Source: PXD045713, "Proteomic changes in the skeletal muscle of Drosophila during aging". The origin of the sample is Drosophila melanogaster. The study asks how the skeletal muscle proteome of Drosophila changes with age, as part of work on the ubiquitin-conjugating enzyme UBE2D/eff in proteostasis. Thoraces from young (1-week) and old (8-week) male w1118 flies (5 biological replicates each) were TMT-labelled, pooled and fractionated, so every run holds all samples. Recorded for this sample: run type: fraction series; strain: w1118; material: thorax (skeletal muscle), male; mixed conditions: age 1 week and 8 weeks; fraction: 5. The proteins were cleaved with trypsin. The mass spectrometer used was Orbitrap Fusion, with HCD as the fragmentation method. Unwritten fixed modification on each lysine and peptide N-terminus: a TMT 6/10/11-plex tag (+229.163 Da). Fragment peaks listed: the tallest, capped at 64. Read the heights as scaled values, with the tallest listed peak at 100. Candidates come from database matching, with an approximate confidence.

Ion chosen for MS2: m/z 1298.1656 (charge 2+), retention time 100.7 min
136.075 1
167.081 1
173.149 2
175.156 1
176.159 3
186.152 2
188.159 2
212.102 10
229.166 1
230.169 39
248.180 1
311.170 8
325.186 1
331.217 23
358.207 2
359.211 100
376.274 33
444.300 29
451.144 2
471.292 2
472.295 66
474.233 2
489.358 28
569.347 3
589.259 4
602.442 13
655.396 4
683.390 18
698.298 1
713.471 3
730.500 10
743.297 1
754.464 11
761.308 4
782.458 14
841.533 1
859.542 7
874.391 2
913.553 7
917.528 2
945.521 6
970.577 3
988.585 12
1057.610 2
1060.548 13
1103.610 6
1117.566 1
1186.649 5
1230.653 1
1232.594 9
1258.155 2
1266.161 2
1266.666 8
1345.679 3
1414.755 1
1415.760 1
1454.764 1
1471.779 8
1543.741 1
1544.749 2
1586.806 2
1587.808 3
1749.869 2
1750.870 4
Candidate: EIPNVYDGDLM(ox)DEEQILK (0.99)
Molecular formula: C108[13C]8H185N23[15N]2O39S
Monoisotopic mass: 2594.3191 Da
Precursor error: -1.0 ppm
Explained intensity: 91%
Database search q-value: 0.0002
From protein: Hulk, isoform F (hlk, E1JGY6)
Organism: Drosophila melanogaster
Assigned peaks:
136.075 → imm Y
212.102 → PN internal
230.169 → cleaved tag
311.170 → PNV internal
325.186 → IPN internal
331.217 → a1
359.211 → b1
376.274 → y1
444.300 → a2
451.144 → YDGD internal
472.295 → b2
474.233 → PNVY internal
489.358 → y2
569.347 → b3
589.259 → PNVYD internal
602.442 → y3
655.396 → a4
683.390 → b4
713.471 → y4-NH3
730.500 → y4
754.464 → a5
782.458 → b5
841.533 → y5-H2O
859.542 → y5
917.528 → a6
945.521 → b6
970.577 → y6-H2O
988.585 → y6
1060.548 → b7
1103.610 → y7
1117.566 → b8
1186.649 → y8-CH4SO
1232.594 → b9
1266.161 → precursor-CH4SO^2
1345.679 → b10
1414.755 → y10-CH4SO
1415.760 → y10-CH4SO+i
1471.779 → y11-CH4SO
1543.741 → b12-CH4SO
1544.749 → b12-CH4SO+i
1586.806 → y12-CH4SO
1587.808 → y12-CH4SO+i
1749.869 → y13-CH4SO
1750.870 → y13-CH4SO+i